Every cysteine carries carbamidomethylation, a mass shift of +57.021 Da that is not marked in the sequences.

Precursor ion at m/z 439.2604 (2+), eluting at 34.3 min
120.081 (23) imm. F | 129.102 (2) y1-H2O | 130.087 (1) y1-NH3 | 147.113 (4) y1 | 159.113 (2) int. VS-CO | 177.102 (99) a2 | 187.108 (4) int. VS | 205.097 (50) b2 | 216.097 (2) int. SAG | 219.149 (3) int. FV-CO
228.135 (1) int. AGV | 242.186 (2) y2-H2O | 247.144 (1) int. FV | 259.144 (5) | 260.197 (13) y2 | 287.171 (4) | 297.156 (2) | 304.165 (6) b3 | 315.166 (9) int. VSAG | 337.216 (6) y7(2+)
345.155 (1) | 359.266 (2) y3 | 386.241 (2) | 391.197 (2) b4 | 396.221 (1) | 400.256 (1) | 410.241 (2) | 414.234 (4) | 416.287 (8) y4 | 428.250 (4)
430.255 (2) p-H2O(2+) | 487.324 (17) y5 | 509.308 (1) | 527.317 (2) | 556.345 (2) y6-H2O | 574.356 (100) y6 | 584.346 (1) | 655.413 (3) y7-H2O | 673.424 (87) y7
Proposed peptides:
  GFVSAGVLK | near certain
PTMs: none
Monoisotopic mass: 876.5069 Da
Explained intensity: 94%
Precursor neutral mass: 876.506 Da
Order taken from the database: G1-F2

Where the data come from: Experimental condition: run type: standard. Ion dissociation was performed by HCD. These are synthetic peptides, not a digest.